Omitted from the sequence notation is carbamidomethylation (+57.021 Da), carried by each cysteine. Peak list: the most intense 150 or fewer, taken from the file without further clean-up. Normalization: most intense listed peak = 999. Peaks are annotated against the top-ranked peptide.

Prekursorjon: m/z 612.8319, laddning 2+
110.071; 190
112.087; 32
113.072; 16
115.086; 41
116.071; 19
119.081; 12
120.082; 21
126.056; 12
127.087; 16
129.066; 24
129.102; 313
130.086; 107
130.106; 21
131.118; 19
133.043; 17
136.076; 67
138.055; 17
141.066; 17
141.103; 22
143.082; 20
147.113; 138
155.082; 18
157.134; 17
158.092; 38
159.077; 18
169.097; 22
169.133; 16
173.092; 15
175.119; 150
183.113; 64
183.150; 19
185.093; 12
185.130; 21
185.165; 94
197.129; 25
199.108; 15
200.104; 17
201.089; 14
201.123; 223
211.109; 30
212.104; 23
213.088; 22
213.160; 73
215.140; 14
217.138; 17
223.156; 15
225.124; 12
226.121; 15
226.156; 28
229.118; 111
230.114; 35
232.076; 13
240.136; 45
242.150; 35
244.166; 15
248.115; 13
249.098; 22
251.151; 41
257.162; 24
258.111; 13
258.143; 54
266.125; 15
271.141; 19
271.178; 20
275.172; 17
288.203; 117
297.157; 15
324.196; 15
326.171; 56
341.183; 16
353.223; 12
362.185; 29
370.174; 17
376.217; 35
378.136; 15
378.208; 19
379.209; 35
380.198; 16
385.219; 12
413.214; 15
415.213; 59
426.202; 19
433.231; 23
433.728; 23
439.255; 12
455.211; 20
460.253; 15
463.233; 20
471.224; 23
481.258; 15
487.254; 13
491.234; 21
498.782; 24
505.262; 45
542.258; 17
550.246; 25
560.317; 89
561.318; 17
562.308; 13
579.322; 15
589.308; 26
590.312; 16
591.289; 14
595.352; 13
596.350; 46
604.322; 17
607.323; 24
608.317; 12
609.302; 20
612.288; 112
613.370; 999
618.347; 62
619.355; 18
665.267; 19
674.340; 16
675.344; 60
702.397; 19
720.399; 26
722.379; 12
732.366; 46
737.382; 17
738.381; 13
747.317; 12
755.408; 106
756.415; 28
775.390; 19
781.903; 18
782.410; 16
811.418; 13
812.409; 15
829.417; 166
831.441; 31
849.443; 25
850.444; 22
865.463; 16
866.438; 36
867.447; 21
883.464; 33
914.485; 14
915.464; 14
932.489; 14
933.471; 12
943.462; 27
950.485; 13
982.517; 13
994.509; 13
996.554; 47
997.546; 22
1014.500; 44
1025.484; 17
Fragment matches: 147.113 (y_1 +K) | 275.172 (y_2 +Q) | 376.217 (y_3 +T) | 505.262 (y_4 +E) | 618.347 (y_5 +L) | 755.408 (y_6 +H) | 378.208 (y_6++) | 883.464 (y_7 +Q) | 996.554 (y_8 +L) | 498.782 (y_8++) | 229.118 (b_2 +EV) | 607.323 (b_5 +LQH) | 720.399 (b_6 +L) | 849.443 (b_7 +E) | 950.485 (b_8 +T) | 129.102 (y_1-H2O) | 130.086 (y_1-NH3) | 257.162 (y_2-H2O) | 258.143 (y_2-NH3) | 487.254 (y_4-H2O) | 737.382 (y_6-H2O) | 865.463 (y_7-H2O) | 866.438 (y_7-NH3) | 433.231 (y_7-H2O++) | 433.728 (y_7-NH3++) | 211.109 (b_2-H2O) | 324.196 (b_3-H2O) | 589.308 (b_5-H2O) | 702.397 (b_6-H2O) | 831.441 (b_7-H2O) | 932.489 (b_8-H2O) | 933.471 (b_8-NH3) | 201.123 (a_2) | 579.322 (a_5) | 604.322 (prec-NH3++) | 379.209 (LQH internal) | 110.071 (imm H) | 130.106 (y_1-H2O 13C) | 590.312 (b_5-H2O 13C) | 619.355 (y_5 13C) | 738.381 (y_6-H2O 13C) | 756.415 (y_6 13C) | 850.444 (b_7 13C) | 867.447 (y_7-NH3 13C)
Proposed peptide: EVLQHLETQK
Posterior probability: 99%
Competing matches: none
Modified residues: none; Molecular formula: C53H89N15O18; Theoretical neutral mass: 1223.6510 Da; Mass error: -1.4 ppm; Share of listed intensity explained: 35%; Cleavages seen: 8 of 9; Source protein: Geranylgeranyl transferase type-2 subunit alpha (RABGGTA, G1SIN7); Taxon: Oryctolagus cuniculus; Measured neutral mass: 1223.649 Da; Order not fixed by the main ion series: E1-V2

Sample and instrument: The sample comes from Oryctolagus cuniculus. The sample: material: brain-derived extracellular vesicles. Digested with trypsin. These spectra were measured on Orbitrap Exploris 240.